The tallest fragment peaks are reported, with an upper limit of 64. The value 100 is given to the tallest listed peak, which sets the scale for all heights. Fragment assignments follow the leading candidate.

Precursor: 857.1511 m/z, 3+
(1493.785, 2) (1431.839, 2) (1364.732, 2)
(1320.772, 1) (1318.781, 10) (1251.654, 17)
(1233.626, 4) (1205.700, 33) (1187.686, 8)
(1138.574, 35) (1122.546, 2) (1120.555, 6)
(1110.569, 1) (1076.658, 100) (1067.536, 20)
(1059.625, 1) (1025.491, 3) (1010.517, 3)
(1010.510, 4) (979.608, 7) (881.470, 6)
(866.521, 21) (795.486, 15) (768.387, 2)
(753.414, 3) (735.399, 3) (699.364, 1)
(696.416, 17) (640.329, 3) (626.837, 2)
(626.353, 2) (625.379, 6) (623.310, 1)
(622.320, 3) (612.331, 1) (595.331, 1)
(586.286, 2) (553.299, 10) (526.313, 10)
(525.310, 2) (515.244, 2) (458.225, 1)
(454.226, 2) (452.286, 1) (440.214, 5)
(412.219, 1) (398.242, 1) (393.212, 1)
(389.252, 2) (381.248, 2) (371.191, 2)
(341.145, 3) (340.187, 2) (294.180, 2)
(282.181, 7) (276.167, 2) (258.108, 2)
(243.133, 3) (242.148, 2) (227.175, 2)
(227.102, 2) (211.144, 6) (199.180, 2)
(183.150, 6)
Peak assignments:
- 183.150: a2
- 199.180: int. LI-CO
- 211.144: b2
- 227.102: int. PE
- 227.175: int. LI
- 242.148: int. LQ
- 243.133: int. IE
- 258.108: int. QE
- 276.167: y2
- 282.181: int. PLA
- 340.187: b3
- 341.145: int. PEN
- 371.191: int. LQE
- 381.248: int. PLAV
- 389.252: y3
- 398.242: y7(2+)
- 440.214: int. PENV
- 452.286: int. PLAVA
- 454.226: b4
- 458.225: int. SLQE
- 526.313: y4
- 553.299: b5
- 612.331: a6
- 622.320: b6-H2O
- 623.310: b6-NH3
- 625.379: y5
- 640.329: b6
- 696.416: y6
- 735.399: b7-H2O
- 753.414: b7
- 795.486: y7
- 866.521: y8
- 881.470: b8
- 979.608: y9
- 1010.517: b9
- 1059.625: y10-NH3
- 1067.536: b10
- 1076.658: y10
- 1120.555: b11-H2O
- 1138.574: b11
- 1187.686: y11-H2O
- 1205.700: y11
- 1251.654: b12
- 1318.781: y12
- 1364.732: b13
- 1493.785: b14
Candidate sequences:
* LPENVSLQEGALIEPLAVAVHITR (confidence 95%)
* PLENVSLQEGALIEPLAVAVHITR (confidence 5%)
The peaks leave doubt about the order of one residue pair.
PTMs: none; Molecular formula: C115H193N31O35; Calculated mass: 2568.4275 Da; Intensity explained: 92%; Protein: L-arabinitol 4-dehydrogenase (BJF96_g8666, A0A2J8BTK9); Order taken from the database: L1-P2, T23-R24

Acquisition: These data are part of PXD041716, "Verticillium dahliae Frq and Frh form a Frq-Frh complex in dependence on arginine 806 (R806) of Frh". Species: Verticillium dahliae JR2. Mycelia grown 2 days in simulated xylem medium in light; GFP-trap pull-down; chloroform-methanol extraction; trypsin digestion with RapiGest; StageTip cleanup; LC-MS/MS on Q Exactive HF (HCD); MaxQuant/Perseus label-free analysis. The sample: strain: JR2; material: mycelium; medium: simulated xylem medium; time: 2 days; extract: GFP pull-down eluate. Protein digestion was performed with trypsin. Spectra were acquired on Q Exactive HF. Fragment m/z values are singly charged equivalents where a charge could be assigned, and as recorded otherwise.